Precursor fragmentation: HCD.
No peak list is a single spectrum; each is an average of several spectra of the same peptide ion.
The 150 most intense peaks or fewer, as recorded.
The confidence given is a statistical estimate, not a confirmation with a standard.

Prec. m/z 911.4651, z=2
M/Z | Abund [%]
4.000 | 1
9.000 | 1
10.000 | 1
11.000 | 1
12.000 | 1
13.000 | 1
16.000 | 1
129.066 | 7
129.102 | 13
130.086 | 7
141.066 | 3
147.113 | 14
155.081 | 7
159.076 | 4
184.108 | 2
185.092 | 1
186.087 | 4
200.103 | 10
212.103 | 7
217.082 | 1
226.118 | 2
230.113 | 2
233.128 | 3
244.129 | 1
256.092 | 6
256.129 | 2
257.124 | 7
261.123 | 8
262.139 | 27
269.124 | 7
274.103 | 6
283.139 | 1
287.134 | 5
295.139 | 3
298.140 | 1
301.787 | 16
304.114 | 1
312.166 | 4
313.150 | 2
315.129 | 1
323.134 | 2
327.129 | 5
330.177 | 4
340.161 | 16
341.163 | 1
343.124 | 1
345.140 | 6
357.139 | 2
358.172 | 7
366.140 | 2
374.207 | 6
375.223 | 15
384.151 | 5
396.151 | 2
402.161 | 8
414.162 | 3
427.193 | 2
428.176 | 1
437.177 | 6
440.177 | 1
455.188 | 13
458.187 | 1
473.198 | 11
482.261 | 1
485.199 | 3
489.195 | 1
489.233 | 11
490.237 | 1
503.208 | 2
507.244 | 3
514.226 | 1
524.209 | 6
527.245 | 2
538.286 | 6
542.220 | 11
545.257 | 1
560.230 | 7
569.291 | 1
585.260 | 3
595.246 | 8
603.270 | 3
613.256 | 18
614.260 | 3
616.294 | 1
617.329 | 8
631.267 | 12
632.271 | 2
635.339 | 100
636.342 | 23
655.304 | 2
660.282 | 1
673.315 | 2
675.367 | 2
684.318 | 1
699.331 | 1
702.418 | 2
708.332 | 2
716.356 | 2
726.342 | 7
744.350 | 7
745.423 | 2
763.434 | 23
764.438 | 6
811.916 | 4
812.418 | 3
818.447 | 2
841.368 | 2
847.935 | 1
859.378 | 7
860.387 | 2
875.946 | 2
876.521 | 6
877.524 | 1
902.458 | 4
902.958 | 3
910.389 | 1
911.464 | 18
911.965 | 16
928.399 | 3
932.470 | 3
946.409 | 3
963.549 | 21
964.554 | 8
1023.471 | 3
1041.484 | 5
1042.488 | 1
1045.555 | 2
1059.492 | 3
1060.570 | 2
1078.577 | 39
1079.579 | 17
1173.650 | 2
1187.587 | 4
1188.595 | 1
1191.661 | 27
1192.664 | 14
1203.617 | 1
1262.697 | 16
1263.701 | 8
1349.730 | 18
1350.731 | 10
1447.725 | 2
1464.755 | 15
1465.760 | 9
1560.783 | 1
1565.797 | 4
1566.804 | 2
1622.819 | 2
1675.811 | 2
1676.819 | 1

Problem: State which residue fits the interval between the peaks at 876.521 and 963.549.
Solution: The gap is 87.028, which matches serine (S), residue mass 87.032.

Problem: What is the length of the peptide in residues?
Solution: 18 residues long.

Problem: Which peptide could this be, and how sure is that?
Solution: AGAGTD[+15.9949]AAIDSLKPYLDK (fairly high, 85%); alternatively AGAGTD[+15.9949]AAIDSIKPYLDK (very low, 15%)

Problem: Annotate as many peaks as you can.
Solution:
b2	129.066
y1-H2O	129.102
y1-NH3	130.086
int. GT-H2O	141.066
y1	147.113
int. GT	159.076
int. GAG	186.087
b3	200.103
int. AGT-H2O	212.103
int. AGT	230.113
int. PY-CO	233.128
y2-H2O	244.129
b4	257.124
int. PY	261.123
y2	262.139
int. D[+15.9949]AA	274.103
int. GAGT	287.134
int. TD[+15.9949]A	304.114
a5	330.177
b5-H2O	340.161
b5-H2O M+1	341.163
b5	358.172
int. PYL	374.207
y3	375.223
b6	489.195
int. PYLD	489.233
int. PYLD M+1	490.237
y4	538.286
b7-H2O	542.220
b7	560.230
a8	603.270
b8-H2O	613.256
b8-H2O M+1	614.260
y5-H2O	617.329
b8	631.267
b8 M+1	632.271
y5	635.339
y5 M+1	636.342
a9	716.356
b9-H2O	726.342
b9	744.350
y6-H2O	745.423
y6	763.434
y6 M+1	764.438
y15 2+	811.916
y15 2+ M+1	812.418
b10-H2O	841.368
b10	859.378
b10 M+1	860.387
y17 2+	875.946
y7	876.521
y7 M+1	877.524
prec-H2O 2+	902.458
prec-H2O 2+ M+1	902.958
prec 2+	911.464
prec 2+ M+1	911.965
b11-H2O	928.399
b11	946.409
y8	963.549
y8 M+1	964.554
b12-H2O	1041.484
b12-H2O M+1	1042.488
b12	1059.492
y9-H2O	1060.570
y9	1078.577
y9 M+1	1079.579
y10-H2O	1173.650
b13	1187.587
b13 M+1	1188.595
y10	1191.661
y10 M+1	1192.664
y11	1262.697
y11 M+1	1263.701
y13	1464.755
y13 M+1	1465.760
b16	1560.783
y14	1565.797
y14 M+1	1566.804
y15	1622.819
b17	1675.811
b17 M+1	1676.819

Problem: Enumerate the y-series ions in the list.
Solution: y1, y2, y3, y4, y5, y6, y7, y8, y9, y10, y11, y13, y14, y15 and y17.

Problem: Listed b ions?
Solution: b2, b3, b4, b5, b6, b7, b8, b9, b10, b11, b12, b13, b16 and b17.